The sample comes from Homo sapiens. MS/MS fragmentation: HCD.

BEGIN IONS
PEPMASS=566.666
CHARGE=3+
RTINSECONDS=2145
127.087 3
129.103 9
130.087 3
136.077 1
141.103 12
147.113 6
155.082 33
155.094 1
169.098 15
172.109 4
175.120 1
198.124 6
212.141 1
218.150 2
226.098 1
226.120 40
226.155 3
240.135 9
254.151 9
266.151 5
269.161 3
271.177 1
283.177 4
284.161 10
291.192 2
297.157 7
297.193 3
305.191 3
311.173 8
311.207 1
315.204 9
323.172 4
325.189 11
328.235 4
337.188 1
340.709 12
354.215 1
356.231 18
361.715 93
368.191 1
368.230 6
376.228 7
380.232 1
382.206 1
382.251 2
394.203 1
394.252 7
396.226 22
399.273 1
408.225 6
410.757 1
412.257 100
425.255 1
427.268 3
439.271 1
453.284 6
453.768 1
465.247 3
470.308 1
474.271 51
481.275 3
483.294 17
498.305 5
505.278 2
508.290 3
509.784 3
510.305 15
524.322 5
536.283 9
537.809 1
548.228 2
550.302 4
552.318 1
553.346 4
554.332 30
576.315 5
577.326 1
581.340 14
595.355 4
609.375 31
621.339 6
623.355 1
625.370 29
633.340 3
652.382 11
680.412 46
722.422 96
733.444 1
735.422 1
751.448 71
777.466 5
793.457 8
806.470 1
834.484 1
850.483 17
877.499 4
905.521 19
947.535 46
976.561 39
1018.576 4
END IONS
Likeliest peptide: KAGVPGVAAPGAPAAAPPAK (0.99)
Elemental formula: C77H128N22O21 | Cleavages seen: 17 of 19 | Species: Homo sapiens | Measured neutral mass: 1696.976 Da
Ion assignments:
m/z 412.26: y4
m/z 722.42: y8
m/z 361.72: y8(2+)
m/z 751.45: b9
m/z 474.27: y11(2+)
m/z 680.41: b8
m/z 947.54: y11
m/z 226.12: APG internal
m/z 976.56: b12
m/z 155.08: PG internal
m/z 609.38: b7
m/z 554.33: y6
m/z 625.37: y7
m/z 396.23: PGVAA internal
m/z 905.52: b11
m/z 356.23: b4
m/z 483.29: y5
m/z 850.48: y10
m/z 510.31: b6
m/z 169.10: AP internal
m/z 340.71: b8(2+)
m/z 141.10: AP-CO internal
m/z 325.19: AGVP internal
m/z 240.14: b3-NH3
m/z 129.10: y1-H2O
m/z 315.20: y3
m/z 254.15: GVP internal
m/z 311.17: GVPG internal
m/z 793.46: y9
m/z 376.23: b9(2+)
m/z 297.16: AAPG internal
m/z 147.11: y1
m/z 408.23: PAAAP internal
m/z 453.28: b5
m/z 266.15: APP internal
m/z 328.24: a4
m/z 1018.58: y12
m/z 323.17: PGAP internal
m/z 297.19: y3-H2O
m/z 305.19: b7(2+)
m/z 465.25: PGAPAA internal
m/z 127.09: PG-CO internal
m/z 509.78: y12(2+)
m/z 481.28: y17(3+)
m/z 130.09: y1-NH3
m/z 505.28: PAAAPP internal
m/z 218.15: y2
m/z 623.36: y15(2+)
m/z 733.44: b9-H2O
m/z 337.19: AAPP internal